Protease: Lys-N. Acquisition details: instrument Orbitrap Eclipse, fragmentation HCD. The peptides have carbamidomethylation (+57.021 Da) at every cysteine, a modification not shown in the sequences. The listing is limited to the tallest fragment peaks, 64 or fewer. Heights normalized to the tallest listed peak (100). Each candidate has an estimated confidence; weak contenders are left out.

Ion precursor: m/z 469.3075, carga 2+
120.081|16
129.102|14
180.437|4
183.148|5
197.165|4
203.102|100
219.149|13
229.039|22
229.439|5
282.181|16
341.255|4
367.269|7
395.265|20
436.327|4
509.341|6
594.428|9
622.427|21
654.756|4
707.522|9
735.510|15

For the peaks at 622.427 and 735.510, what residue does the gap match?
Taking the difference yields 113.083, in agreement with leucine or isoleucine (L/I), residue mass 113.084.

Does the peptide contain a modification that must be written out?
No, none to report.

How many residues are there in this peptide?
9 residues.

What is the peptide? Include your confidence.
#1 KVLPALLPS (99%)

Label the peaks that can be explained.
203.102 is y(2)+, 622.427 is b(6)+, 395.265 is internal LPAL, 282.181 is internal LPA, 735.510 is b(7)+, 594.428 is a(6)+, 509.341 is b(5)+, 341.255 is b(3)+